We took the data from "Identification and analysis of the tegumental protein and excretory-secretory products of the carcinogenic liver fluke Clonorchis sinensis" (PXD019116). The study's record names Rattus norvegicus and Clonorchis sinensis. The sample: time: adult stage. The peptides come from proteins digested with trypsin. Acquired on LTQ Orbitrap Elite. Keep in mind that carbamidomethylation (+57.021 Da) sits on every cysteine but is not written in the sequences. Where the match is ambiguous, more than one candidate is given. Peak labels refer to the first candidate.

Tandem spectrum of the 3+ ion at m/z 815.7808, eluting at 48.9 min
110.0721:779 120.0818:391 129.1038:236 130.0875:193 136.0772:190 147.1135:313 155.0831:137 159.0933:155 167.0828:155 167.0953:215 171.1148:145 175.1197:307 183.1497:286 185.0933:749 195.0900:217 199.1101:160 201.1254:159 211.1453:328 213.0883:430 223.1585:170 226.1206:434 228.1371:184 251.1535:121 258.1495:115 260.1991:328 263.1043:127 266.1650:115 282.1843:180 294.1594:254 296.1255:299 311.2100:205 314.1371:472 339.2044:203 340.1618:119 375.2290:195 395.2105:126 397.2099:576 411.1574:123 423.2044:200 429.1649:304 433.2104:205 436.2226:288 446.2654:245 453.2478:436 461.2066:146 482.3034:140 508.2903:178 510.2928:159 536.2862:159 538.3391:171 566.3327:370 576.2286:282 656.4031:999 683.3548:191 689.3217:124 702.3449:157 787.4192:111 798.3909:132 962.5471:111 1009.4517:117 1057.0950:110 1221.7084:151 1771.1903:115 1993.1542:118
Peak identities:
| m/z | ion |
|---|---|
| 147.1135 | y1 +K |
| 260.1991 | y2 +L |
| 375.2290 | y3 +D |
| 446.2654 | y4 +A |
| 656.4031 | y6 +PL |
| 213.0883 | b2 +DP |
| 314.1371 | b3 +T |
| 429.1649 | b4 +D |
| 576.2286 | b5 +F |
| 689.3217 | b6 +L |
| 129.1038 | y1-H2O |
| 130.0875 | y1-NH3 |
| 296.1255 | b3-H2O |
| 411.1574 | b4-H2O |
| 185.0933 | a2 |
| 155.0831 | internal PG |
| 167.0953 | internal GH-CO |
| 171.1148 | internal PT-CO |
| 183.1497 | internal IP-CO |
| 195.0900 | internal GH |
| 199.1101 | internal PT |
| 211.1453 | internal IP |
| 223.1585 | internal HI-CO |
| 226.1206 | internal PGA |
| 228.1371 | internal IN |
| 251.1535 | internal HI |
| 263.1043 | internal DF |
| 282.1843 | internal PLA |
| 294.1594 | internal VGH |
| 339.2044 | internal IPGA |
| 397.2099 | internal PLAD |
| 423.2044 | internal EVGH |
| 453.2478 | internal PGAIN |
| 461.2066 | internal PTDF |
| 510.2928 | internal PLADL |
| 566.3327 | internal PGAINI |
| 110.0721 | H immonium |
| 120.0818 | F immonium |
Top hit: DPTDFLEVGHIPGAINIPLADLK, confident, 99%
Modified residues: none
Mass error: +10.4 ppm
Intensity explained: 74%
Backbone bonds with an ion: 10 of 22
Protein match: Thiosulfate sulfurtransferase/rhodanese-like domain-containing protein 3 (CSKR_200389, A0A8T1MDX2)